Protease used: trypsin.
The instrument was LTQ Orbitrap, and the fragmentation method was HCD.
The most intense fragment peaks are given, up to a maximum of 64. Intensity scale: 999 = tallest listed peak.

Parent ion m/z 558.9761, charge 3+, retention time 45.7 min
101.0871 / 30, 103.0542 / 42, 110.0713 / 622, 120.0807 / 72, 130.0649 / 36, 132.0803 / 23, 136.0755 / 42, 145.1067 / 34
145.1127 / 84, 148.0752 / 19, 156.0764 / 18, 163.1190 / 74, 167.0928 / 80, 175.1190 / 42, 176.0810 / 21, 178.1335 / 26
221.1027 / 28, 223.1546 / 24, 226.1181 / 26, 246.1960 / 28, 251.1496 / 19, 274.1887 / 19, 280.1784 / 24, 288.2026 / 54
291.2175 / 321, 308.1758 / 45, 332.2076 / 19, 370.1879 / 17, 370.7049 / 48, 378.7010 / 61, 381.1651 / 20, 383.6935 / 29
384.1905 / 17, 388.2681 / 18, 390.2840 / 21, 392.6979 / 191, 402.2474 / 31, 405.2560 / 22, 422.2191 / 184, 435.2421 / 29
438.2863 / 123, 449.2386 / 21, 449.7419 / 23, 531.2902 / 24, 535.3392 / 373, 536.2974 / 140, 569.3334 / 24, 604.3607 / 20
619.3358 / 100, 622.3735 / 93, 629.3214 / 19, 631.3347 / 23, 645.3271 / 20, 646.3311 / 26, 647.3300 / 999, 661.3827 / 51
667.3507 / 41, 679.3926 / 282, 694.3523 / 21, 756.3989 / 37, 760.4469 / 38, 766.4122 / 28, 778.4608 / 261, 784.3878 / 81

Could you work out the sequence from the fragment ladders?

With m/z 558.9761 and charge 3+, the precursor has a neutral mass of 1673.906 Da.

y ions: C-terminus first, starting mass water plus a proton (19.018):
y1 291.2175: +272.1997 = K(+144.10)
y2 438.2863: +147.0688 = F
y3 535.3392: +97.0529 = P
y4 622.3735: +87.0343 = S
y5 679.3926: +57.0191 = G
y6 778.4608: +99.0682 = V
Delta (MH+ - last y): 896.45 = a stretch of undetermined residues

Start at 1.007 (a proton) and follow the b series from the N-terminus:
b1 308.1758: +307.1685 = Y with the terminal +144.10
b(n) 422.2191: +114.0433 = perhaps N, or G + G
b(n) 647.3300: +225.1109 = maybe P + Q; order not shown
b(n) 784.3878: +137.0578 = H

Between the cleavages of b 784.3878 and y 778.4608, by the precursor mass: 113.07 = L/I

So far the sequence reads (+144.10)-Y{114.0433}{225.1109}HLVGSPFK(+144.10), with masses in place of the unread parts. Mass does not tell L from I, so L stands for either.

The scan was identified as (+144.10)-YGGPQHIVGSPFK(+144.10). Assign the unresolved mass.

GG accounts for the 114.0433 gap (calc. 114.043).
PQ accounts for the 225.1109 gap (calc. 225.111).
The peptide's calculated mass is 1673.913 Da.

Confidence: near certain
Peak assignments: Imm-H at 110.0713 | Imm-F at 120.0807 | Imm-Y at 136.0755 | internal HI-CO at 223.1546 | internal PQ at 226.1181 | internal HI at 251.1496 | y1-NH3 at 274.1887 | a1 at 280.1784 | y1 at 291.2175 | b1 at 308.1758 | b6-H2O^2 at 383.6935 | b6-NH3^2 at 384.1905 | b6^2 at 392.6979 | b3 at 422.2191 | y2 at 438.2863 | b7^2 at 449.2386 | b7^2 M+1 at 449.7419 | y3 at 535.3392 | y4-H2O at 604.3607 | b11^2 at 619.3358 | y4 at 622.3735 | b5-H2O at 629.3214 | b5 at 647.3300 | y5-H2O at 661.3827 | y5 at 679.3926 | a6 at 756.3989 | y6-H2O at 760.4469 | y6 at 778.4608 | b6 at 784.3878